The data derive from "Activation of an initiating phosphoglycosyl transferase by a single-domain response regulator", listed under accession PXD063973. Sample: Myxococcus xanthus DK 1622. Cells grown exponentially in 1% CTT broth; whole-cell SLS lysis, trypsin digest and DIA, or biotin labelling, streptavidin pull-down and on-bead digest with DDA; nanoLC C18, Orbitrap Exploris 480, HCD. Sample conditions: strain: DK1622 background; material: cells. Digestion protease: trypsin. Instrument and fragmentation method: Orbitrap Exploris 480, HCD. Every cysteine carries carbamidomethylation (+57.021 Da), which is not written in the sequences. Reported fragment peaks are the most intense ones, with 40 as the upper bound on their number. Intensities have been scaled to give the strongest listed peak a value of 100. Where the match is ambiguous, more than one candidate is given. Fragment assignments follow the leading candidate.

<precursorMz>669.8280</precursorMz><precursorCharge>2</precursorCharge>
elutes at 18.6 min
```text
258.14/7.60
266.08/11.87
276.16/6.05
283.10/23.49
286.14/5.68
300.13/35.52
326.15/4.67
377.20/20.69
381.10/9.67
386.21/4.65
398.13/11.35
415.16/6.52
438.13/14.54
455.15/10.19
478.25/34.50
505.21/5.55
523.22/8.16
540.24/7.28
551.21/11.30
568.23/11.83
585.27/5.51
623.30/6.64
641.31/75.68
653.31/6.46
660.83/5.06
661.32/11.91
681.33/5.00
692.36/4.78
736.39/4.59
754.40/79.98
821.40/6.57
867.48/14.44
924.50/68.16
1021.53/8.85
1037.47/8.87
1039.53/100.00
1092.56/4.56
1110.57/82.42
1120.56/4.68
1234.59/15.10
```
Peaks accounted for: 276.16 [y2 +EK], 377.20 [y3 +T], 478.25 [y4 +T], 641.31 [y5 +Y], 754.40 [y6 +I], 867.48 [y7 +L], 924.50 [y8 +G], 1039.53 [y9 +D], 1110.57 [y10 +A], 300.13 [b3 +NNA], 415.16 [b4 +D], 258.14 [y2-H2O], 623.30 [y5-H2O], 736.39 [y6-H2O], 1021.53 [y9-H2O], 1092.56 [y10-H2O], 283.10 [b3-NH3], 398.13 [b4-NH3], 455.15 [b5-NH3], 568.23 [b6-NH3], 660.83 [parent-H2O^2+], 661.32 [parent-NH3^2+], 286.14 [int. DGL]
Suggested sequence: NNADGLIYTTEK (almost certain, 99%)
Modified residues: none | Formula: C57H91N15O22 | Precursor error: -3.6 ppm | Intensity explained: 83% | Backbone bonds with an ion: 9 of 11 | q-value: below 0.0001 | Protein: Chaperone protein DnaK (dnaK, P95334)